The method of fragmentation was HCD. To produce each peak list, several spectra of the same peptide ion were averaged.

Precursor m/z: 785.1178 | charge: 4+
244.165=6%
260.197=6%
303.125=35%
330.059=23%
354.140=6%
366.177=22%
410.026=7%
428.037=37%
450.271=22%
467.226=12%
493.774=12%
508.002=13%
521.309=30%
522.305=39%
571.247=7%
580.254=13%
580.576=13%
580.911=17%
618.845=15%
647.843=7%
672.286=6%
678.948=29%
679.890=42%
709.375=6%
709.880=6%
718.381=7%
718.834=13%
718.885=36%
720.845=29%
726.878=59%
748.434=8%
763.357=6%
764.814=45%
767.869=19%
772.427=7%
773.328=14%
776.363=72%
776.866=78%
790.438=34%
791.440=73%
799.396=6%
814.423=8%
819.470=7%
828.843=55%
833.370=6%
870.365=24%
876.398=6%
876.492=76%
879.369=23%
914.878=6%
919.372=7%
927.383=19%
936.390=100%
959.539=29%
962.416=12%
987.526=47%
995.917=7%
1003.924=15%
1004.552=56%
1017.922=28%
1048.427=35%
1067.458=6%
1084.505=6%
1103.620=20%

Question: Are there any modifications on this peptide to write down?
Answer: Yes, report carbamidomethylation on C6.

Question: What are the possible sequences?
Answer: DIHHAC[+57.0215]VEHGGEGEQTNYVQGANIAGFVK [near certain, 99%]

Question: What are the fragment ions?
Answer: 366.177 is b3, 450.271 is y4, 521.309 is y5, 678.948 is b18(3+), 748.434 is y7, 764.814 is b14(2+), 819.470 is y8, 828.843 is b15(2+), 833.370 is b7, 870.365 is b16-18(2+), 876.492 is y9, 879.369 is b16(2+), 927.383 is b17-18(2+), 936.390 is b17(2+), 962.416 is b8, 987.526 is y10-17, 1004.552 is y10, 1017.922 is b18(2+), 1067.458 is b19(2+), 1103.620 is y11

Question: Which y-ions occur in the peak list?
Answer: y4, y5, y7, y8, y9, y10 and y11.

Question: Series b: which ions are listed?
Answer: b3, b7, b8, b14, b15, b16, b17, b18 and b19.